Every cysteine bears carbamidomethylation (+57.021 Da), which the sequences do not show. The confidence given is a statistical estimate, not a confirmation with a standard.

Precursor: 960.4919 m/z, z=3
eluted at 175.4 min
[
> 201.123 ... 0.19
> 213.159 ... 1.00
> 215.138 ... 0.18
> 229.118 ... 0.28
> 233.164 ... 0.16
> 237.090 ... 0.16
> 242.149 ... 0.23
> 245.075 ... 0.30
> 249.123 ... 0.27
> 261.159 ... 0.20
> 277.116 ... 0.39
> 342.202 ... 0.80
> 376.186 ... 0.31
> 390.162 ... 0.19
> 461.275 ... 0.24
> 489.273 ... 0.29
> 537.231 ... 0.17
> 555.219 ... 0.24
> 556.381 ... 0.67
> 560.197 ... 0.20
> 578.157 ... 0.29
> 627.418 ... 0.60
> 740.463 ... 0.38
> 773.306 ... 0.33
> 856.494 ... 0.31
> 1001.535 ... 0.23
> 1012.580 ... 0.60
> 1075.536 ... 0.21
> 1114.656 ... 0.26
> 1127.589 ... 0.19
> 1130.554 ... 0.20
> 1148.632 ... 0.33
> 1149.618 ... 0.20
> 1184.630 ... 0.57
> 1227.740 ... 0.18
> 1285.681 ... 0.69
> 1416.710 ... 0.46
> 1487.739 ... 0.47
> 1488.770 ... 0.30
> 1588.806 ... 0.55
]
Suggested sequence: IVEFLQGFDEITAMTGDGVNDAPALKK (99%)
Elemental formula: C128H203N31O42S; Theoretical neutral mass: 2878.4423 Da; Error: +4.0 ppm; Precursor neutral mass: 2878.454 Da
Peak identities:
556.381: y5+
627.418: y6+ +A
856.494: y8+ +ND
1012.580: y10+ +GV
1127.589: y11+ +D
1184.630: y12+ +G
1285.681: y13+ +T
1416.710: y14+ +M
1487.739: y15+ +A
1588.806: y16+ +T
1075.536: y21++
213.159: b2+ +IV
342.202: b3+ +E
489.273: b4+ +F
1130.554: y22-H2O++
461.275: a4+
201.123: VE-CO internal
215.138: IT internal
229.118: VE internal
233.164: FL-CO internal
242.149: LQ internal
245.075: DE internal
249.123: EF-CO internal
261.159: FL internal
277.116: EF internal
376.186: VEF internal

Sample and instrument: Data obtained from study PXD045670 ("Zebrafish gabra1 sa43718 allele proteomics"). Sample source (organism): Danio rerio. Proteolytic enzyme: trypsin. Recorded on Q Exactive.